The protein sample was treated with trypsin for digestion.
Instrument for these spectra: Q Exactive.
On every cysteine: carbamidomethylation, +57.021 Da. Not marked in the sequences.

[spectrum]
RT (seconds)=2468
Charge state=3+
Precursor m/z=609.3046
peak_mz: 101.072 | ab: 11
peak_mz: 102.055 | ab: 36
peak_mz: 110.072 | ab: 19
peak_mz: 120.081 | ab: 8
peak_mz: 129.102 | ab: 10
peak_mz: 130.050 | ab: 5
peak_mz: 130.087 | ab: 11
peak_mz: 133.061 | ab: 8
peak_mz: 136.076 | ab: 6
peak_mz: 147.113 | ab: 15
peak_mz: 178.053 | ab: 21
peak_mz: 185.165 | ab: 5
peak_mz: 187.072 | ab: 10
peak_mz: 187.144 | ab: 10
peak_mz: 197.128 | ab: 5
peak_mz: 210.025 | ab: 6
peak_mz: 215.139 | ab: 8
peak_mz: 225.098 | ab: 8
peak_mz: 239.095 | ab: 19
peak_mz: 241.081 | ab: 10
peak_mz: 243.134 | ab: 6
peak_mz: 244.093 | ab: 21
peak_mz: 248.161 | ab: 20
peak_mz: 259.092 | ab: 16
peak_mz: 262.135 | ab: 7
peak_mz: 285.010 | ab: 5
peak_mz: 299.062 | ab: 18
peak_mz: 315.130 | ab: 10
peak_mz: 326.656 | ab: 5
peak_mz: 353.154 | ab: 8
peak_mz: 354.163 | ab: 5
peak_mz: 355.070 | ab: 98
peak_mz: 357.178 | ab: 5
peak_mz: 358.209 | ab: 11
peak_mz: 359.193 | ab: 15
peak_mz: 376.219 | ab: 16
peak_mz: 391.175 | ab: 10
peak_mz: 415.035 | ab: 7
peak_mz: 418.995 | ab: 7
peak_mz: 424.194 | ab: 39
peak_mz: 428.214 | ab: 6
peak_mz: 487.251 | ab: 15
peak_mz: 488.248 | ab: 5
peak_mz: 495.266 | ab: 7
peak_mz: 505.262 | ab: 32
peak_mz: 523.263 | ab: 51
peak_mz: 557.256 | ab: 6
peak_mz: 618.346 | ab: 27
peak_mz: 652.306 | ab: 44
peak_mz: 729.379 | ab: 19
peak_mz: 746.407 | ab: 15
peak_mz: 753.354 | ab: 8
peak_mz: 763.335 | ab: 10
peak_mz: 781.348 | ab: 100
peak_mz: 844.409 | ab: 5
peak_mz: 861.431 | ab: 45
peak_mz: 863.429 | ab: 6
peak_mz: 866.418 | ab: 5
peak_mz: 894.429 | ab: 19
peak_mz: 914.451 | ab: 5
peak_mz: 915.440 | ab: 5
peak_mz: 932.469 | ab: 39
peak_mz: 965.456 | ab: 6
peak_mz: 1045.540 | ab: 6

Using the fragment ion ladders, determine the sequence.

The precursor at m/z 609.3046, charge 3+, has a neutral mass of 1824.892 Da.

The y ions, taken from the C-terminus, build up from water plus a proton (19.018):
y1 147.113: +128.095 = K
y2 248.161: +101.048 = T
y3 376.219: +128.058 = Q
y4 505.262: +129.043 = E
y5 618.346: +113.084 = L/I
y6 746.407: +128.061 = Q
y7 861.431: +115.024 = D
y8 932.469: +71.038 = A
Step from the final y ion to the whole peptide (MH+): 893.43 = residues left unassigned

From a start of one proton (1.007), the b ions read from the N-terminal end:
b2 225.098: +224.091 = a mass that would fit H + S
b3 353.154: +128.056 = Q
b4 424.194: +71.040 = A
b5 523.263: +99.069 = V
b6 652.306: +129.043 = E
b7 781.348: +129.042 = E
b8 894.429: +113.081 = L/I

Partial sequence: <gap 224.091>QAVEELADQLEQTK. I and L are not distinguished.

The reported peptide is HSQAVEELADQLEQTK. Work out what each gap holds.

224.091: HS, 224.091 by calculation
Peptide mass: 1824.885 Da (calculated).

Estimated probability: 0.99
Peak identities:
101.072,Imm-Q
102.055,Imm-E
110.072,Imm-H
129.102,y1-H2O
130.087,y1-NH3
147.113,y1
187.072,int AD
215.139,int EL-CO
225.098,b2
241.081,int EE-H2O
243.134,int EL
244.093,int DQ
248.161,y2
259.092,int EE
262.135,b5²⁺
315.130,int ADQ
326.656,b6²⁺
353.154,b3
357.178,int DQL
358.209,y3-H2O
359.193,y3-NH3
376.219,y3
391.175,b7²⁺
424.194,b4
428.214,int QAVE
487.251,y4-H2O
495.266,a5
505.262,y4
523.263,b5
618.346,y5
652.306,b6
729.379,y6-NH3
746.407,y6
753.354,a7
763.335,b7-H2O
781.348,b7
844.409,y7-NH3
861.431,y7
894.429,b8
914.451,y8-H2O
915.440,y8-NH3
932.469,y8